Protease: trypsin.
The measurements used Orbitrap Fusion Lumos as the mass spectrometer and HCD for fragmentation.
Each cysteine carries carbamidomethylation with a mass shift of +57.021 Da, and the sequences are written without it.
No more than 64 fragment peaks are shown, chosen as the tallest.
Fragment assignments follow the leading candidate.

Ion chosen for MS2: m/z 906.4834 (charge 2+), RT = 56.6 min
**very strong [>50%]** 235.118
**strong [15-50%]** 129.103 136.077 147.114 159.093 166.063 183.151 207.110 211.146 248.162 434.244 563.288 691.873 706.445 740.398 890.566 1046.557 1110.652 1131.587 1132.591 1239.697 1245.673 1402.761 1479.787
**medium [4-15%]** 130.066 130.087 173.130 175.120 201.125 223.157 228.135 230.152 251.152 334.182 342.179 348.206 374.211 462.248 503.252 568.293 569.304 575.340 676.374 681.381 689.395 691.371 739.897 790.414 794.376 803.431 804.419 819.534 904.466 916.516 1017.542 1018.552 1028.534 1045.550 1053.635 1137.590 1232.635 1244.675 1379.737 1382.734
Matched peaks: 147.114 y1 +K, 248.162 y2 +T, 434.244 y3 +W, 563.288 y4 +E, 676.374 y5 +L, 790.414 y6 +N, 904.466 y7 +N, 1017.542 y8 +I, 1131.587 y9 +N, 1244.675 y10 +I, 691.371 y11++ +H, 739.897 y12++ +P, 334.182 b3 +YAV, 568.293 b5 +PH, 681.381 b6 +I, 129.103 y1-H2O, 130.087 y1-NH3, 230.152 y2-H2O, 342.179 internal NIN, 348.206 internal PHI, 462.248 internal PHIN, 136.077 Imm-Y, 159.093 Imm-W
Sequence: YAVPHININNLEWTK
Est. probability: 0.99
PTMs: none
Elemental formula: C84H126N22O23
Theoretical neutral mass: 1810.9366 Da
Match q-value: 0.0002